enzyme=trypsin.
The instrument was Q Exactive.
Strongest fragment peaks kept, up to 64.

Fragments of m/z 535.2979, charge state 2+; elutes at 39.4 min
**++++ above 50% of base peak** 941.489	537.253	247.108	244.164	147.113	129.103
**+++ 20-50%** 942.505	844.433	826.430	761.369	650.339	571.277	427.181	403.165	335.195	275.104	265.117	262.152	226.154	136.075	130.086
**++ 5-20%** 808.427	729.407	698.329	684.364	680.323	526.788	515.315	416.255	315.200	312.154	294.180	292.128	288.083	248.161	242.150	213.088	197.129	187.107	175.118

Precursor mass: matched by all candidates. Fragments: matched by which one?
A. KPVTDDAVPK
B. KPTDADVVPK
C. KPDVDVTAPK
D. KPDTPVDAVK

Candidate C: KPDVDVTAPK. Matched ions (b and y): 6 for A, 6 for B, 10 for C and 5 for D.

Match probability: 99%
Fragment matches: y(1)-H2O 129.103, y(1)-NH3 130.086, y(1) 147.113, b(2) 226.154, y(2) 244.164, internal PDV 312.154, y(3) 315.200, y(4) 416.255, internal PDVD 427.181, y(5) 515.315, parent-NH3++ 526.788, b(5)-H2O 537.253, y(7) 729.407, b(8)-H2O 808.427, b(8) 826.430, y(8) 844.433, y(9) 941.489